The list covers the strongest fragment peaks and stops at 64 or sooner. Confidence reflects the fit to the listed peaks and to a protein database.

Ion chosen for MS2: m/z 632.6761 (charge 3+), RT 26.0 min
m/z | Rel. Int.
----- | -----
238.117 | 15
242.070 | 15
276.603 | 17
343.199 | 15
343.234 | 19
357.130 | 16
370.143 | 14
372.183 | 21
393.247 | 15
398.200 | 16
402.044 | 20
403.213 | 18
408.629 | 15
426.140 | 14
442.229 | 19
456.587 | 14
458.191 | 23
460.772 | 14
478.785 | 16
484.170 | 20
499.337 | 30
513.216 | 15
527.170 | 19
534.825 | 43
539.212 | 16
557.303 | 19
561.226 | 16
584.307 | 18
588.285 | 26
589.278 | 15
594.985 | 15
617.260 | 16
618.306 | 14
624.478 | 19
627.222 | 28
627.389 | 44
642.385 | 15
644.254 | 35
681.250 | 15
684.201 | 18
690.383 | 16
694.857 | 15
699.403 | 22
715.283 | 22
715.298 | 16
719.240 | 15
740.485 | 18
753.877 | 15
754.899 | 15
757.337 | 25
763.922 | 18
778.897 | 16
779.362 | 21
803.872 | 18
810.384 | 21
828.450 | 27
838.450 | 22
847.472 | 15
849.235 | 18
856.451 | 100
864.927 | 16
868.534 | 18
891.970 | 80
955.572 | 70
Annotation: 343.23 = y3; 499.34 = y4; 627.39 = y5; 740.49 = y6; 868.53 = y7; 955.57 = y8; 534.83 = y9++; 856.45 = y15++; 891.97 = y16++; 594.99 = y16+++; 690.38 = y12-NH3++; 754.90 = y13-NH3++; 442.23 = internal DNVI; 458.19 = internal EDNV
Sequence: LAGEEDNVISQIQRPVK, 99%
Mods: none | Molecular formula: C81H138N24O28 | Calculated monoisotopic mass: 1895.0112 Da | Explained intensity: 36% | Cleavages seen: 9 of 16 | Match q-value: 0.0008 | Precursor neutral mass: 1895.006 Da | Cleavage: one end was not made by the enzyme

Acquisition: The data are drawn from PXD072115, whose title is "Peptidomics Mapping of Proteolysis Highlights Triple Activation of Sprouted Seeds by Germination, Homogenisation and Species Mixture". The study examines how germination, homogenisation of sprouts and co-incubation of homogenates from different species enhance proteolysis of seed proteins. Peptides released from chickpea, lentil, mung bean and broccoli were profiled in soaked seeds, sprouted seeds, and homogenised sprouts incubated alone or mixed with other species. Instrument = timsTOF Pro.